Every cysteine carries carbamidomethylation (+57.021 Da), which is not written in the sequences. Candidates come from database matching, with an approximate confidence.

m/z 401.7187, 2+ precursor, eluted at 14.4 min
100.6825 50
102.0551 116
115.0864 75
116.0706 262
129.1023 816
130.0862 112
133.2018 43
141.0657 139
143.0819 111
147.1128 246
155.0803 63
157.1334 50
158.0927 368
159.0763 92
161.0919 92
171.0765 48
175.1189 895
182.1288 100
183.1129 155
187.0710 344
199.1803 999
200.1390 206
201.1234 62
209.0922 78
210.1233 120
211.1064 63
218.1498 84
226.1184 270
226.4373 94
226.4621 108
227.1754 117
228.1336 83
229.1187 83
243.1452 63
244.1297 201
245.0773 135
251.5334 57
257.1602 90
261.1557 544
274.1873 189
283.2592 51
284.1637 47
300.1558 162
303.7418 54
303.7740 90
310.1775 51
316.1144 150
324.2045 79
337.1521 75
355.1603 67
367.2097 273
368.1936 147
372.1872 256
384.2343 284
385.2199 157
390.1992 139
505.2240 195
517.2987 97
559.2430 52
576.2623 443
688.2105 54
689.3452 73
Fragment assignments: 147.1128 -> y1 | 261.1557 -> y2 | 390.1992 -> y3 | 505.2240 -> y4 | 576.2623 -> y5 | 689.3452 -> y6 | 227.1754 -> b2 | 129.1023 -> y1-H2O | 130.0862 -> y1-NH3 | 243.1452 -> y2-H2O | 244.1297 -> y2-NH3 | 372.1872 -> y3-H2O | 199.1803 -> a2 | 300.1558 -> internal IAD | 316.1144 -> internal ADE | 102.0551 -> imm(E)
Call: LIADENK
Confidence: secure, 99%
Modified residues: none
Calculated monoisotopic mass: 801.4232 Da
Precursor mass error: -0.5 ppm
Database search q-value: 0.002
Organism: Drosophila melanogaster
Residues whose order the peaks leave open: none

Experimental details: The material is from Drosophila melanogaster. The study asks how Drosophila Neuroligin 2 (DNlg2) controls F-actin assembly at the neuromuscular junction. Mass spectrometry was used to find DNlg2-interacting proteins. One experiment used GFP-Trap pull-down of EGFP-tagged DNlg2 against a GFP-only control. The other used GST pull-downs of the extracellular and intracellular DNlg2 fragments incubated with adult fly head lysate. Sample details: extract: affinity pull-down. Digestion was done with trypsin. Instrument: Q Exactive; fragmentation: HCD.